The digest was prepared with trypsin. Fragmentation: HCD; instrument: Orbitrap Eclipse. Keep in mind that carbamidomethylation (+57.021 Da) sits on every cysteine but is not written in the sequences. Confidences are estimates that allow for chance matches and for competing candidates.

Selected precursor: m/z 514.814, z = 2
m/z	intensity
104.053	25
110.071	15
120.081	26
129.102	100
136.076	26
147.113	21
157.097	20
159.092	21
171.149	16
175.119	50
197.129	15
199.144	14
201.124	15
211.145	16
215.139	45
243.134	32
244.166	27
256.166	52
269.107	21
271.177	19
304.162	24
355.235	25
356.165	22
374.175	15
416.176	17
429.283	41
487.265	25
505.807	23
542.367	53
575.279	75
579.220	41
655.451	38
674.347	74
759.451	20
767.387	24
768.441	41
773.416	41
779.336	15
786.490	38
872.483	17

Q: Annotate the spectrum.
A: 147.113 = y1 +K, 244.166 = y2 +P, 429.283 = y4 +GK, 542.367 = y5 +L, 655.451 = y6 +L, 786.490 = y7 +M, 243.134 = b2 +EL, 374.175 = b3 +M, 129.102 = y1-H2O, 355.235 = y3-NH3, 356.165 = b3-H2O, 768.441 = b7-NH3, 215.139 = a2, 505.807 = parent-H2O 2+, 104.053 = imm M

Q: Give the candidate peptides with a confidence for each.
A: ELMLLGKPK [99%]

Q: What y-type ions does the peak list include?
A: y1, y2, y4, y5, y6 and y7.

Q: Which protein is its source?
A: Transcription factor A, mitochondrial (Tfam, A0A8C2MNZ5), residues 148 to 156 (not unique: other genes encoding it, 1).

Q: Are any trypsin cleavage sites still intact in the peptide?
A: No missed sites.

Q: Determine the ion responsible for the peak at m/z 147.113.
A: Ion: y1. m/z: 147.113. Corresponds to the last residue (K), charge 1+.